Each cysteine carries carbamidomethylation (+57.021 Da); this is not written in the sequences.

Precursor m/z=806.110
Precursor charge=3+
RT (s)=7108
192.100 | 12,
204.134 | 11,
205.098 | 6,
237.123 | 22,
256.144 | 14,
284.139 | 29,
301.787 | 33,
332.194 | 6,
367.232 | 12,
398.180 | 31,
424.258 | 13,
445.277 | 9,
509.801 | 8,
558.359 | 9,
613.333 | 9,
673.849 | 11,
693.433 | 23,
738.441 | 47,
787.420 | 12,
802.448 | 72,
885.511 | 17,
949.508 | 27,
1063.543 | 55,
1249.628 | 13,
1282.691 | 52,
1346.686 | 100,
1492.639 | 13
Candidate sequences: {"YTPLGVGVGIIPWNFPM[Oxidation]LLGAGK": 0.90}
Modified residues: oxidation on M17 | Monoisotopic mass: 2415.3025 Da | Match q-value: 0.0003 | Protein match: aldehyde dehydrogenase (NAD(+)) (SMACR_07270, A0A8S8ZUA3) | Residues: 141-163
Peak labels: 204.134 -> y2+; 237.123 -> a2+; 256.144 -> internal PW-CO; 284.139 -> internal PW; 332.194 -> y4+; 367.232 -> internal PLGV; 398.180 -> internal PWN; 445.277 -> y5+; 558.359 -> y6+; 613.333 -> b6-H2O+; 673.849 -> y12++; 787.420 -> b8+; 802.448 -> y8+; 885.511 -> y9-CH4SO+; 949.508 -> y9+; 1063.543 -> y10+; 1249.628 -> y11+; 1282.691 -> y12-CH4SO+; 1346.686 -> y12+

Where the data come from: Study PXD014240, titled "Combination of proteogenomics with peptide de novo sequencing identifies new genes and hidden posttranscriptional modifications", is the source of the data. Biological source: Sordaria macrospora. Conditions of this sample: strain: R19027 (wild type); genotype: wild type; genome: PRJNA391581; material: mycelium; time: 7 days; medium: BMM liquid medium; method: trypsin digestion, pH 8. Digestion: trypsin.